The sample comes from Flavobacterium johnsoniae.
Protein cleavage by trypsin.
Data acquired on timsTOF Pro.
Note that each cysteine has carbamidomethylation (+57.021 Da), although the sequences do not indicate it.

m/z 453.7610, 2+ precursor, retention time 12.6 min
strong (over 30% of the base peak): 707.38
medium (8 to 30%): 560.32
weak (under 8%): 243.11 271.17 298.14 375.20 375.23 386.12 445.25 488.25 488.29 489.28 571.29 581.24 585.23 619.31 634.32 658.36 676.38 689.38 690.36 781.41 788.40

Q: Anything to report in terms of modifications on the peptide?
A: Modifications to report: none.

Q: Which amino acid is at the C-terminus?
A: R = arginine.

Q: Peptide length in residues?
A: Peptide length = 8 residues.

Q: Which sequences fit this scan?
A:
1. AKFANSLR: confident

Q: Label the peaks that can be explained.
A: 271.17 = y2-NH3+, 375.23 = y3+, 445.25 = prec-NH3++, 489.28 = y4+, 560.32 = y5+, 619.31 = b6+, 689.38 = y6-H2O+, 690.36 = y6-NH3+, 707.38 = y6+

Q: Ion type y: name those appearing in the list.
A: y3, y4, y5 and y6.

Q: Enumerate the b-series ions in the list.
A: b6.

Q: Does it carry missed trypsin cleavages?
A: 1: after K2.